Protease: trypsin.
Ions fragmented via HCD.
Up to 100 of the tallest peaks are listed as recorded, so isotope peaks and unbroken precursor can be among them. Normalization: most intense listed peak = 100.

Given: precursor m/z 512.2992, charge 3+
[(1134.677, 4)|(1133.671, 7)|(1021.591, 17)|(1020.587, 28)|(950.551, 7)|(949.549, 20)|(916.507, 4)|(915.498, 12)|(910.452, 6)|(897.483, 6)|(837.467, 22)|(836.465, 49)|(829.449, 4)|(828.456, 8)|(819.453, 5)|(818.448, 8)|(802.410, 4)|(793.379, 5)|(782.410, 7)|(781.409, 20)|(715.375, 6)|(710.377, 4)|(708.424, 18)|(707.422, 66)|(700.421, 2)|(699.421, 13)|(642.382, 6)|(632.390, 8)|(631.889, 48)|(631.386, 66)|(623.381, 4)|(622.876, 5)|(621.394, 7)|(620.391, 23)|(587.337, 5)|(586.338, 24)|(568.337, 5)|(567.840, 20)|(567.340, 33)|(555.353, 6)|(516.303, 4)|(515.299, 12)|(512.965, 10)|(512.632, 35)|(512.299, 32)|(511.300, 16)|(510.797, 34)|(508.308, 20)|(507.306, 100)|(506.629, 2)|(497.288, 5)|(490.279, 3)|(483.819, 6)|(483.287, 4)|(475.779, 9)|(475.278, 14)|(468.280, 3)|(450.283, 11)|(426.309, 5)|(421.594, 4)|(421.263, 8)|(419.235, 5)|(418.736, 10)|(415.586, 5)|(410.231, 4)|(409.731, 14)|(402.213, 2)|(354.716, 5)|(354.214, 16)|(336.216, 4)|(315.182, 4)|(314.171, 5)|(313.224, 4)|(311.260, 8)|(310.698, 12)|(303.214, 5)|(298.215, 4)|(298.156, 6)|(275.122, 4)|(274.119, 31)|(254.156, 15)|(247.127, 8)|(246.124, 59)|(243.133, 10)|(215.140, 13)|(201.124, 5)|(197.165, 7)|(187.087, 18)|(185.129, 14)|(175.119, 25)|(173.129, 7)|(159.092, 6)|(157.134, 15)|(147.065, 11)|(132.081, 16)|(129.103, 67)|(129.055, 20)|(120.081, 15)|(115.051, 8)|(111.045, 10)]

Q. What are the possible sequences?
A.
#1 SWKIAIESLGFKR (99%)

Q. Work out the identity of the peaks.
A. 175.119 y1, 303.214 y2, 450.283 y3, 507.306 y4, 254.156 y4++, 620.391 y5, 310.698 y5++, 707.422 y6, 354.214 y6++, 836.465 y7, 418.736 y7++, 949.549 y8, 475.278 y8++, 1020.587 y9, 1133.671 y10, 567.340 y10++, 631.386 y11++, 421.263 y11+++, 483.287 y12+++, 274.119 b2, 402.213 b3, 515.299 b4, 586.338 b5, 699.421 b6, 828.456 b7, 915.498 b8, 490.279 y4-NH3, 818.448 y7-H2O, 409.731 y7-H2O++, 622.876 y11-NH3++, 497.288 b4-H2O, 897.483 b8-H2O, 246.124 a2, 512.299 p+++, 157.134 internal IA-CO, 173.129 internal SL-CO, 185.129 internal IA, 201.124 internal SL, 215.140 internal IE-CO, 243.133 internal IE, 298.215 internal IAI, 313.224 internal KIA, 314.171 internal AIE, 315.182 internal WK, 426.309 internal KIAI, 120.081 immonium F, 159.092 immonium W, 247.127 a2 13C, 275.122 b2 13C, 354.716 y6++ 13C, 410.231 y7-H2O++ 13C, 419.235 y7++ 13C, 421.594 y11+++ 13C, 475.779 y8++ 13C, 508.308 y4 13C, 512.632 p+++ 13C, 512.965 p+++ 13C2, 516.303 b4 13C, 567.840 y10++ 13C, 568.337 y10++ 13C2, 587.337 b5 13C, 621.394 y5 13C, 623.381 y11-NH3++ 13C, 631.889 y11++ 13C, 632.390 y11++ 13C2, 700.421 b6 13C, 708.424 y6 13C, 819.453 y7-H2O 13C, 837.467 y7 13C, 916.507 b8 13C, 950.551 y8 13C, 1021.591 y9 13C, 1134.677 y10 13C